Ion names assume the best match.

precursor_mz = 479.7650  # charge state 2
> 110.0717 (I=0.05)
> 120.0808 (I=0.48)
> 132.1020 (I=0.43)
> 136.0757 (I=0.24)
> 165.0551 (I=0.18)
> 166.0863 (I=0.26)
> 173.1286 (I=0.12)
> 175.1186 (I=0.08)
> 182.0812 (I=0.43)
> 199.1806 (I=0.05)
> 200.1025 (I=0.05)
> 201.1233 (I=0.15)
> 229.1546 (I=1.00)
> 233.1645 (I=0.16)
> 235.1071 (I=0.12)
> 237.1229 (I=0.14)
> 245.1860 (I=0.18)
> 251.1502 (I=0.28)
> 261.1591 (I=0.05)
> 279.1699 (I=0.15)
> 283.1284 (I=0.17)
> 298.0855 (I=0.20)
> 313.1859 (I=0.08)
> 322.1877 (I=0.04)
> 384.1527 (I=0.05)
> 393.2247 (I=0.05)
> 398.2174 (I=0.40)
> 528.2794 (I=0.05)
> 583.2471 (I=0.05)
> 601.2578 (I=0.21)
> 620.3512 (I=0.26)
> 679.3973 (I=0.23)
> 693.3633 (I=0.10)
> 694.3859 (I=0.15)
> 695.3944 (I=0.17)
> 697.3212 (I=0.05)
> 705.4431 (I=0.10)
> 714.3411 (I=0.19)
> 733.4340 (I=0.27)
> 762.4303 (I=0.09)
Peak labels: 132.10 y1; 245.19 y2; 601.26 b6; 714.34 b7; 384.15 b4-18; 583.25 b6-18; 697.32 b7-17
Proposed peptide: ADSQAQLLL, probability 75%; alternatively other, probability 25%
Precursor neutral mass: 957.515 Da

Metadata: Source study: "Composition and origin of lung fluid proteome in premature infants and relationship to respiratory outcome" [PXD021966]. The sample analysed here came from Homo sapiens. Conditions of this sample: material: tracheal aspirate; clinical group: intubated premature infant with lung injury. The proteins were cleaved with trypsin. Instrument and fragmentation method: Q Exactive, HCD.